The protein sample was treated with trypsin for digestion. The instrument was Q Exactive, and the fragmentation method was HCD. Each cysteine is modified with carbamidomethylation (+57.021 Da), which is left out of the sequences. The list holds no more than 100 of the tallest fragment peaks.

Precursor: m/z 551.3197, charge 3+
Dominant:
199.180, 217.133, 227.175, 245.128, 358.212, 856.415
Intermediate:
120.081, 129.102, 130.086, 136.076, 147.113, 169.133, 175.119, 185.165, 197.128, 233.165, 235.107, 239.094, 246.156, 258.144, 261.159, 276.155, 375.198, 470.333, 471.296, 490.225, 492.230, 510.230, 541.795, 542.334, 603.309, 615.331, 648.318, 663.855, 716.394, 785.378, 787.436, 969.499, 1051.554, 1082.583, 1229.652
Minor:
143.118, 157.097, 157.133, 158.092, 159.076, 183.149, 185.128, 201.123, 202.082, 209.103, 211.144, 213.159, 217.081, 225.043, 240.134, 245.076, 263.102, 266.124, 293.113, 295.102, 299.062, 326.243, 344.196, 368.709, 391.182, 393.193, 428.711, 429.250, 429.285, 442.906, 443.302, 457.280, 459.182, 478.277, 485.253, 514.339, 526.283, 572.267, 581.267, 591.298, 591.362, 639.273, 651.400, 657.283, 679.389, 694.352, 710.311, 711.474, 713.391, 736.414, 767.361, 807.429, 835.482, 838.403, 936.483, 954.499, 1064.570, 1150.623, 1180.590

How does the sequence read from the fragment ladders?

The precursor appears at m/z 551.3197 with charge 3+; its neutral mass is 1650.937 Da.

For the y series, read from the C-terminus and start from water plus a proton (19.018):
y1 147.113: +128.095 = K
y2 276.155: +129.042 = E
y3 391.182: +115.027 = D
y4 492.230: +101.048 = T
y5 591.298: +99.068 = V
y6 648.318: +57.020 = G
y7 785.378: +137.060 = H
y8 856.415: +71.037 = A
y9 969.499: +113.084 = L/I
y10 1082.583: +113.084 = L/I
y11 1229.652: +147.069 = F
Step from the last y ion to MH+: 422.29 = an open gap

b ladder, starting at 1.007 for a proton, read from the N-terminus:
b2 227.175: +226.168 = maybe L/I + L/I
b3 326.243: +99.068 = V

Across the two ladders, b 326.243 to the complement of y 1229.652: 97.06 = P

Combined: [226.168 Da]VPFLLAHGVTDEK. These steps give only the mass of each gap. Read L as L or I.

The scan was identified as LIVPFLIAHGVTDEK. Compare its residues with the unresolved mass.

- LI: calculated 226.168, observed 226.168
Peptide mass: 1650.934 Da (calculated).

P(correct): 99%
Assignments: 147.113 [y1], 276.155 [y2], 391.182 [y3], 492.230 [y4], 591.298 [y5], 648.318 [y6], 785.378 [y7], 393.193 [y7++], 856.415 [y8], 428.711 [y8++], 969.499 [y9], 485.253 [y9++], 1082.583 [y10], 541.795 [y10++], 1229.652 [y11], 615.331 [y11++], 663.855 [y12++], 442.906 [y12+++], 713.391 [y13++], 227.175 [b2], 326.243 [b3], 129.102 [y1-H2O], 130.086 [y1-NH3], 258.144 [y2-H2O], 767.361 [y7-H2O], 838.403 [y8-H2O], 1064.570 [y10-H2O], 199.180 [a2], 157.097 [internal GV], 157.133 [internal IA-CO], 169.133 [internal VP-CO], 185.128 [internal IA], 185.165 [internal IV-CO], 197.128 [internal VP], 201.123 [internal VT], 209.103 [internal AH], 213.159 [internal IV], 217.081 [internal TD], 217.133 [internal PF-CO], 233.165 [internal FL-CO], 245.076 [internal DE], 245.128 [internal PF], 261.159 [internal FL], 266.124 [internal AHG], 344.196 [internal VPF], 358.212 [internal PFL], 457.280 [internal IVPF], 471.296 [internal PFLI], 542.334 [internal PFLIA], 679.389 [internal PFLIAH], 120.081 [F immonium]